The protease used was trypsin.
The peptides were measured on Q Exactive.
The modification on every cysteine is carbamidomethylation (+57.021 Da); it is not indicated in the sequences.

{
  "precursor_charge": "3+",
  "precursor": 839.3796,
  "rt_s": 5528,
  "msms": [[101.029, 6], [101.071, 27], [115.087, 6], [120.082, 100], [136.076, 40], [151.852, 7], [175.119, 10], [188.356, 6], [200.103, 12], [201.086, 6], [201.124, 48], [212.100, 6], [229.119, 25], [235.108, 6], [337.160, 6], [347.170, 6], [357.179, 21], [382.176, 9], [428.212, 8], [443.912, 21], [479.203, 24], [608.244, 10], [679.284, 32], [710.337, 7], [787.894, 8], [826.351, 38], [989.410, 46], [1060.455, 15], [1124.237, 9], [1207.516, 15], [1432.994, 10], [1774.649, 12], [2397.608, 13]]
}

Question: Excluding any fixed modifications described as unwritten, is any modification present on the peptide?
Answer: Negative.

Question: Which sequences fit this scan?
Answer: DLQAAEFSFQTAFAYFAESCGR
ID confidence: firm

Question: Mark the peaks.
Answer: 101.071 imm. Q; 120.082 imm. F; 136.076 imm. Y; 175.119 y1; 200.103 int(QA); 201.086 int(AE); 201.124 a2; 229.119 b2; 235.108 int(FS); 357.179 b3; 382.176 int(FSF); 428.212 b4; 479.203 y4; 608.244 y5; 679.284 y6; 826.351 y7; 989.410 y8; 1060.455 y9; 1207.516 y10

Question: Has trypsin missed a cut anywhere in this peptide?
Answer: There are none.

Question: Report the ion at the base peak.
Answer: The ion imm. F accounts for m/z 120.082: the immonium ion of phenylalanine.